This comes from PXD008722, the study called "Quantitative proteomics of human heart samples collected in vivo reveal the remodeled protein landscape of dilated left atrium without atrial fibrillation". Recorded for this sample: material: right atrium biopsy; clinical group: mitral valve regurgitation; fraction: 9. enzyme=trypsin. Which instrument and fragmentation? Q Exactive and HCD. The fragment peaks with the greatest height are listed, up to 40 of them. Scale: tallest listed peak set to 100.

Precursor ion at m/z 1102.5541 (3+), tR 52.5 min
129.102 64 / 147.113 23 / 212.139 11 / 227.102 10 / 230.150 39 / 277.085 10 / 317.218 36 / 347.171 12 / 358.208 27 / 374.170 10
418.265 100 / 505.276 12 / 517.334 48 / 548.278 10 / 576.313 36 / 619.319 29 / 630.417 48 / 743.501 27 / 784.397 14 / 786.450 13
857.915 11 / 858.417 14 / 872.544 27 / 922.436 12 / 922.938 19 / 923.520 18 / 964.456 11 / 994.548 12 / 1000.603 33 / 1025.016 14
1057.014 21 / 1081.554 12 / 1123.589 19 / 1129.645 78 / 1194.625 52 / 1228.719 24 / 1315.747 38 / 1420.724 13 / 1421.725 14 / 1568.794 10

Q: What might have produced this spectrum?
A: TKQFAPIHAEAPEFM(ox)EM(ox)SVEQEILVTGIK [99%]

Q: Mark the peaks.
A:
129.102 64 y1-H2O+ / 147.113 23 y1+ / 212.139 11 b2-H2O+ / 227.102 10 internal PE / 230.150 39 b2+ / 277.085 10 internal M(ox)E / 317.218 36 y3+ / 347.171 12 internal QFA / 358.208 27 b3+ / 374.170 10 internal PEF
418.265 100 y4+ / 505.276 12 b4+ / 517.334 48 y5+ / 548.278 10 internal PIHAE / 576.313 36 b5+ / 619.319 29 internal PIHAEA / 630.417 48 y6+ / 743.501 27 y7+ / 784.397 14 b14++ / 786.450 13 b7+
857.915 11 b15++ / 858.417 14 b15++ 13C / 872.544 27 y8+ / 922.436 12 b16++ / 922.938 19 b16++ 13C / 923.520 18 ? / 964.456 11 ? / 994.548 12 b9+ / 1000.603 33 y9+ / 1025.016 14 ?
1057.014 21 ? / 1081.554 12 ? / 1123.589 19 b10+ / 1129.645 78 y10+ / 1194.625 52 b11+ / 1228.719 24 y11+ / 1315.747 38 y12+ / 1420.724 13 b13+ / 1421.725 14 b13+ 13C / 1568.794 10 ?

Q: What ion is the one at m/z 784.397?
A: The annotation at m/z 784.397 is b14++, which stands for the first 14 residues (TKQFAPIHAEAPEF), charge 2+.

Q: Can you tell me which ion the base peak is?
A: Assignment for m/z 418.265: y4+, i.e. the last 4 residues (TGIK), charge 1+.